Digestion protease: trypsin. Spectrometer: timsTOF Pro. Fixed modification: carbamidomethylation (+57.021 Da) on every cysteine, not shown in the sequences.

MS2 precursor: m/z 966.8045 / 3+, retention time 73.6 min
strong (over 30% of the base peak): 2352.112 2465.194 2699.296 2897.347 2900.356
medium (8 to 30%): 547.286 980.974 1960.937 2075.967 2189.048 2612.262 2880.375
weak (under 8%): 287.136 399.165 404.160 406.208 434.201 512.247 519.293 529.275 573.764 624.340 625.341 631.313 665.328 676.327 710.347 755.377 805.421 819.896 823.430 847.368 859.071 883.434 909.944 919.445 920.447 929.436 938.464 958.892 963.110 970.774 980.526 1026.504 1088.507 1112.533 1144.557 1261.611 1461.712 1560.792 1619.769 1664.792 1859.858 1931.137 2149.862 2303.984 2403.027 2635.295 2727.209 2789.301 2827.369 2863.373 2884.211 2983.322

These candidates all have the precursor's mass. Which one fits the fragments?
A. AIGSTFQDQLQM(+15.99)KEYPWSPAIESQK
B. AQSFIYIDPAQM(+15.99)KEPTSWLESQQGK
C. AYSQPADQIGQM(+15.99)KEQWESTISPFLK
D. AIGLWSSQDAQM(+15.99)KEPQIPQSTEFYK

Option B, AQSFIYIDPAQM(+15.99)KEPTSWLESQQGK. How many b and y ions does each candidate match? 3 for A, 19 for B, 2 for C and 1 for D.

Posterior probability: 99%
Peak labels: 287.14 (b3) | 406.21 (a4) | 434.20 (b4) | 519.29 (a5) | 529.28 (b5-H2O) | 547.29 (b5) | 676.33 (y6) | 710.35 (b6) | 755.38 (b13^2+) | 805.42 (b7-H2O) | 819.90 (b14^2+) | 823.43 (b7) | 909.94 (b16-H2O^2+) | 920.45 (b8-H2O) | 938.46 (b8) | 980.97 (y17^2+) | 1664.79 (y14) | 1960.94 (y17) | 2075.97 (y18) | 2189.05 (y19) | 2352.11 (b20) | 2465.19 (y21) | 2612.26 (y22) | 2635.30 (y23-CH4SO) | 2699.30 (y23) | 2827.37 (y24)